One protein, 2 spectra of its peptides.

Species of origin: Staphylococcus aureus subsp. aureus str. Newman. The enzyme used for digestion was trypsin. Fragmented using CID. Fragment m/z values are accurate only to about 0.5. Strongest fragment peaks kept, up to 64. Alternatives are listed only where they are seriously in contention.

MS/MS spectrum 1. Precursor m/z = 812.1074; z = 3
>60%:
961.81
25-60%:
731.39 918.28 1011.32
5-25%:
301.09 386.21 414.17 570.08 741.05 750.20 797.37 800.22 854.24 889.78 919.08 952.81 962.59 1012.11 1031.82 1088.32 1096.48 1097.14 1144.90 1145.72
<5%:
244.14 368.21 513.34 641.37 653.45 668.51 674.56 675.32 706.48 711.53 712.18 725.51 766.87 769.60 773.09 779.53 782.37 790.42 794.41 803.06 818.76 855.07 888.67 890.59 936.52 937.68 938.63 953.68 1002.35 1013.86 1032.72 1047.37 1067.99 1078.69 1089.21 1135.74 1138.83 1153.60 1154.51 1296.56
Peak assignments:
* 938.63 = y8
* 1138.83 = y10 +TV
* 750.20 = y14++
* 854.24 = y16++ +AH
* 889.78 = y17++ +A
* 918.28 = y18++ +G
* 961.81 = y19++ +S
* 1011.32 = y20++ +V
* 1096.48 = y22++ +GL
* 731.39 = y22+++
* 244.14 = b2 +[Carbamidomethyl]-AD
* 301.09 = b3 +G
* 414.17 = b4 +L
* 513.34 = b5 +V
* 936.52 = b10
* 1296.56 = b14
* 1031.82 = b21++
* 1088.32 = b22++ +I
* 741.05 = y14-H2O++
* 570.08 = y10++ or y16+++
* 1144.90 = b23++ or y23-H2O++
Match: [Carbamidomethyl]-ADGLVSGAAHSTGDTVRPALQIIK
Certainty: 85%
Alternatives: other (confidence 15%)

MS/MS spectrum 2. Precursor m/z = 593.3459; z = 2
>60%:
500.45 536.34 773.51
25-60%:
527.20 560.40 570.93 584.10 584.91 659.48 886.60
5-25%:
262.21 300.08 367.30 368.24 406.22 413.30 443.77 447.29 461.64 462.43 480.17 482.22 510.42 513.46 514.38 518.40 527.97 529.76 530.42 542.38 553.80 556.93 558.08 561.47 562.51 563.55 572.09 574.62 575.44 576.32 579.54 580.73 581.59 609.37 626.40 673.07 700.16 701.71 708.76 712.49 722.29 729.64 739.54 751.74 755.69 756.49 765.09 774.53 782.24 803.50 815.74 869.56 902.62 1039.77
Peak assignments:
* 262.21 = y2 +DK
* 447.29 = y3 +K[Carbamidomethyl]
* 560.40 = y4 +L
* 659.48 = y5 +V
* 773.51 = y6 +N
* 886.60 = y7 +L
* 443.77 = y7++
* 500.45 = y8++ +L
* 558.08 = y9++ +D
* 300.08 = b3 +ADL
* 413.30 = b4 +L
* 527.20 = b5 +N
* 626.40 = b6 +V
* 739.54 = b7 +L
* 1039.77 = b9 +K[Carbamidomethyl]D
* 542.38 = y4-H2O
* 756.49 = y6-NH3
* 869.56 = y7-NH3
* 510.42 = b5-NH3
* 609.37 = b6-NH3
* 584.10 = precursor-H2O++
* 561.47 = y4 M+1
* 774.53 = y6 M+1
Match: ADLLNVLK[Carbamidomethyl]DK
Certainty: 85%
Alternatives: ADLLNVLKD[Carbamidomethyl]K (confidence 5%)
These differ only in where the modification sits.

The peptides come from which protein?
Phosphate acetyltransferase (pta, P65862).

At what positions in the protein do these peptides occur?
ADLLNVLKDK (2-11), ADGLVSGAAHSTGDTVRPALQIIK (118-141).

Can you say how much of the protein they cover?
34 of the 328 residues, or 10%.